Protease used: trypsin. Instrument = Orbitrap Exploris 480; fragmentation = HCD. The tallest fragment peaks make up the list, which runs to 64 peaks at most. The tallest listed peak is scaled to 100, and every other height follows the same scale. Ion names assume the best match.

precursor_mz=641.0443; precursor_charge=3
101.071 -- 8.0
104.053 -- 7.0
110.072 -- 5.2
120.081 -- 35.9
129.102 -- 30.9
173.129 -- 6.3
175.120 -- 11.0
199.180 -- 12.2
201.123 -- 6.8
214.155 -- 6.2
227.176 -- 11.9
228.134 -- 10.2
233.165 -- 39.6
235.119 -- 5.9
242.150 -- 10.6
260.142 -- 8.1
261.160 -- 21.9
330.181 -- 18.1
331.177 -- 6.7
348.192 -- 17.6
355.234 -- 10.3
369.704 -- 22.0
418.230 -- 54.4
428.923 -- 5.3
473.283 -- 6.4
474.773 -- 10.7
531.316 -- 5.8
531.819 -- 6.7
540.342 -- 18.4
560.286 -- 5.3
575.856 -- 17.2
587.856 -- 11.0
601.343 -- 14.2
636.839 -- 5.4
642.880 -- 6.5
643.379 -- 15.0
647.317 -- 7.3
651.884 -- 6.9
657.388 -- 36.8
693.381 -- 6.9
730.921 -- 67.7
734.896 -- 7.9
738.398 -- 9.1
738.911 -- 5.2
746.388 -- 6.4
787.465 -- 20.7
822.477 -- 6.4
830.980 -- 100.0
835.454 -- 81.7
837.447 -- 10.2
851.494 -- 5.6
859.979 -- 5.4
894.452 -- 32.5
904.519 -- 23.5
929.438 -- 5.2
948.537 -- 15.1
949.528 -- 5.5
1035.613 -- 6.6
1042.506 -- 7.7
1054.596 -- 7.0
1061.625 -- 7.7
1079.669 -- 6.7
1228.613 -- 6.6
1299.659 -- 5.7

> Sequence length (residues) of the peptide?
It contains 16 residues.

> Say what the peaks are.
y1 = 175.120; y9 = 1079.669; y9++ = 540.342; y10++ = 575.856; y11++ = 657.388; y12++ = 730.921; y13++ = 787.465; y14++ = 830.980; y15++ = 904.519; b2 = 261.160; b3 = 348.192; y9-NH3++ = 531.819; b3-H2O = 330.181; a2 = 233.165; int(SI-CO) = 173.129; int(LL-CO) = 199.180; int(SI) = 201.123; int(LL) = 227.176; Imm-F = 120.081

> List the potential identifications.
IFSIFYAPALLKPERR
Confidence in the match: strong, 90%
Not ruled out: none in contention

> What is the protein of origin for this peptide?
Sulfatase (Amuc_1118, B2UR59), residues 511 to 526.

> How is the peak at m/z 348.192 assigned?
The peak at m/z 348.192 belongs to b3, i.e. the first 3 residues (IFS), charge 1+.

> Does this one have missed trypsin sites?
Yes: after R15 (1 in all).

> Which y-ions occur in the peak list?
y1, y9, y10, y11, y12, y13, y14 and y15.